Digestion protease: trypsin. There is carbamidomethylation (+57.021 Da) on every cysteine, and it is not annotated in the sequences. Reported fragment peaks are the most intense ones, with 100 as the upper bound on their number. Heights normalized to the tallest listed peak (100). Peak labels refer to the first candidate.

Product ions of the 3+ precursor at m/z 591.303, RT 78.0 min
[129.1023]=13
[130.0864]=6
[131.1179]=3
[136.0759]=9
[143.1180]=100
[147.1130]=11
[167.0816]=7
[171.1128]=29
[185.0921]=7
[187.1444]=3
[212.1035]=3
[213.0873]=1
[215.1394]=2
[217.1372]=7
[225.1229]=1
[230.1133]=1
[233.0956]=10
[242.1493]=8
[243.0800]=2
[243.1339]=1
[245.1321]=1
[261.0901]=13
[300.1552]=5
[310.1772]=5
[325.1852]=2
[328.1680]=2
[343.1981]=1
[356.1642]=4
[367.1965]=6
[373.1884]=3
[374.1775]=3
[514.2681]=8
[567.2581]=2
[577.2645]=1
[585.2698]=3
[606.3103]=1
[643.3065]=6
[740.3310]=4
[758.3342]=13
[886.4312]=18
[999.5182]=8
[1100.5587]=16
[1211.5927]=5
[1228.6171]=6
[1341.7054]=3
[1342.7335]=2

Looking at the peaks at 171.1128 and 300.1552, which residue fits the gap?
Gap of 129.0424 observed, consistent with residue mass 129.0426 for glutamate (E).

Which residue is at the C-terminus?
Lysine (K).

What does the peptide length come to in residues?
15 residues long.

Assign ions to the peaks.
[(129.10, "y1-H2O"), (130.09, "y1-NH3"), (136.08, "immonium Y"), (143.12, "a2"), (147.11, "y1"), (171.11, "b2"), (187.14, "TI-CO internal"), (212.10, "QT-H2O internal"), (215.14, "TI internal"), (217.14, "ML-CO internal"), (225.12, "LE-H2O internal"), (230.11, "QT internal"), (233.10, "EM-CO internal"), (242.15, "LQ internal"), (243.08, "EM-H2O internal"), (243.13, "LE internal"), (245.13, "ML internal"), (261.09, "EM internal"), (300.16, "b3"), (310.18, "y2"), (325.19, "LQT-H2O internal"), (343.20, "LQT internal"), (356.16, "LEM-H2O internal"), (367.20, "y3"), (373.19, "MLQ internal"), (374.18, "LEM internal"), (514.27, "y4"), (606.31, "y10-NH3++"), (643.31, "y5"), (740.33, "y6-H2O"), (758.33, "y6"), (886.43, "y7"), (999.52, "y8"), (1100.56, "y9"), (1211.59, "y10-NH3"), (1228.62, "y10"), (1341.71, "y11")]

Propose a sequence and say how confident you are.
- GLEMLQTIKDEFGYK: 99%

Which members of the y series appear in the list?
y1, y2, y3, y4, y5, y6, y7, y8, y9, y10 and y11.

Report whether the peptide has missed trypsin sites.
After K9; 1 in total.

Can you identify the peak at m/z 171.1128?
Peak m/z 171.1128 -> b2: the first 2 residues (GL), charge 1+.